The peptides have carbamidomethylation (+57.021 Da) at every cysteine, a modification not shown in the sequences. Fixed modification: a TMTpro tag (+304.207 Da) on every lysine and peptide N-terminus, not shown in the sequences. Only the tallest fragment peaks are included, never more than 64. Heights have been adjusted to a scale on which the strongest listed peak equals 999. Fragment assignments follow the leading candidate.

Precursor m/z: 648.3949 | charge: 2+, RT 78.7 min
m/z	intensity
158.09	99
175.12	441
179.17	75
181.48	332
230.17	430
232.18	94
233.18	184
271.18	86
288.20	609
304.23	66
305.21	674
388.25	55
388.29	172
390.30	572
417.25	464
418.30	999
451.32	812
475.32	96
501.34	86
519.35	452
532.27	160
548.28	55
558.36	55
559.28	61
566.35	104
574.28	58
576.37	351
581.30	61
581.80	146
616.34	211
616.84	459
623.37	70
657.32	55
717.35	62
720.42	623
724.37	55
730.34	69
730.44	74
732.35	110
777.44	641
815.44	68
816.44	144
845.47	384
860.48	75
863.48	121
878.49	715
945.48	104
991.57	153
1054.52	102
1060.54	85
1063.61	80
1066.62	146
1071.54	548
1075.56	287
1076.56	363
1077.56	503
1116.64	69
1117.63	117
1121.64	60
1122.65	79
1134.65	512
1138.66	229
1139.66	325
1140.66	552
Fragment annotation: y1+ (451.32) | y2+ (566.35) | y3+ (623.37) | y4+ (720.42) | y5+ (777.44) | y6+ (878.49) | b1+ (418.30) | b2+ (519.35) | b3+ (576.37) | b5+ (730.44) | b6+ (845.47) | y6-H2O+ (860.48) | b2-H2O+ (501.34) | b3-H2O+ (558.36) | a1+ (390.30) | intact tag (305.21)
Best candidate: LTGPGDK
Confidence: almost certain
Theoretical neutral mass: 1294.7742 Da; Precursor mass error: +0.8 ppm; Intensity explained: 42%; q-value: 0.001; Observed mass: 1294.775 Da

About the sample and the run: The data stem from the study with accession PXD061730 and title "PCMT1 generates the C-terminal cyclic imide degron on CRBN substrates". The study's record names Homo sapiens and Mus musculus. Sample details: run type: fraction series; material: hippocampus; tmt channels: wild type and Crbn knockout mice (4 each); fraction: 10. The digestion used trypsin. The instrument in this experiment was Orbitrap Eclipse; ions were fragmented by HCD.